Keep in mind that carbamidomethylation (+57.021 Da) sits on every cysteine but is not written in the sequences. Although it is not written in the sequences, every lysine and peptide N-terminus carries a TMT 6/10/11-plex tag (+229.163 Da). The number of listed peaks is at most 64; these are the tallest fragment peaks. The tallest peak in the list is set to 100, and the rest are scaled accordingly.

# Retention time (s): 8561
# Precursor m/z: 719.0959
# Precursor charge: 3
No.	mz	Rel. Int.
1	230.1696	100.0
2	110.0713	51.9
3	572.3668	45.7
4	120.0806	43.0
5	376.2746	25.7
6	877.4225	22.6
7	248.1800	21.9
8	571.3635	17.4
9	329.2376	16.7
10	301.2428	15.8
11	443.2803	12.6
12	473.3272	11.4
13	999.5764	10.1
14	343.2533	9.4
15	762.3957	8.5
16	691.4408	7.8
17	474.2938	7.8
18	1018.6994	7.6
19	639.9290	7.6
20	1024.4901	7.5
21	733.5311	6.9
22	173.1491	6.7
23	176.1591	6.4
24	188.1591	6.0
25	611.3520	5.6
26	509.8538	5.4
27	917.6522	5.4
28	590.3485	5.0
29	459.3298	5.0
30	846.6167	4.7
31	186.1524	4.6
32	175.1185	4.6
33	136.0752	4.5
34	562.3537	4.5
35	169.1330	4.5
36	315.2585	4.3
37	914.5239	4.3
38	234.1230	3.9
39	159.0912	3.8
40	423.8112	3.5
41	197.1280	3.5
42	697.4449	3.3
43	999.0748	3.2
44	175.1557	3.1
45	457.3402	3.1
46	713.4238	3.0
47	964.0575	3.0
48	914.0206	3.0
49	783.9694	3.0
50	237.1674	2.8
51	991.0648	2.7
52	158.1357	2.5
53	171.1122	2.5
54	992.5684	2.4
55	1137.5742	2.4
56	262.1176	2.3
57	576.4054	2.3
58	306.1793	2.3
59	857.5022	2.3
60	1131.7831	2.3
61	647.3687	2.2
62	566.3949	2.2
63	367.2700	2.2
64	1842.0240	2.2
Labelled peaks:
| m/z | ion |
|---|---|
| 376.2746 | y1+ |
| 733.5311 | y2+ |
| 367.2700 | y2++ |
| 846.6167 | y3+ |
| 423.8112 | y3++ |
| 917.6522 | y4+ |
| 459.3298 | y4++ |
| 1018.6994 | y5+ |
| 509.8538 | y5++ |
| 1131.7831 | y6+ |
| 566.3949 | y6++ |
| 639.9290 | y7++ |
| 697.4449 | y8++ |
| 914.0206 | y12++ |
| 329.2376 | b1+ |
| 443.2803 | b2+ |
| 590.3485 | b3+ |
| 647.3687 | b4+ |
| 762.3957 | b5+ |
| 877.4225 | b6+ |
| 1024.4901 | b7+ |
| 1137.5742 | b8+ |
| 301.2428 | a1+ |
| 562.3537 | a3+ |
| 713.4238 | precursor-NH3+++ |
| 120.0806 | immonium F |
| 230.1696 | intact tag |
| 914.5239 | y12++ 13C |
Plausible peptides:
  VNFGDDFLTALKK (0.99)
PTMs: only the fixed ones
Elemental formula: C92[13C]12H166N19[15N]3O26
Precursor mass error: +0.1 ppm
Matched intensity: 54%
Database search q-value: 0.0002
Source protein: Tubulin-specific chaperone E (Tbce, Q8CIV8)
Location: 75-87

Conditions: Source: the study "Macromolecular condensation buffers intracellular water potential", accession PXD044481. The specimen is from Mus musculus. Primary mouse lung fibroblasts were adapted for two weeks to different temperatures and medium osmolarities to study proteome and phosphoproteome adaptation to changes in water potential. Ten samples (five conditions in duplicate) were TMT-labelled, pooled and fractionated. Recorded for this sample: material: primary lung fibroblasts; tmt channels: control, hypoosmotic, hyperosmotic, low temperature, high temperature (duplicates) mixed in one run. Cleavage enzyme: trypsin. The mass spectrometer used was Q Exactive, with HCD as the fragmentation method.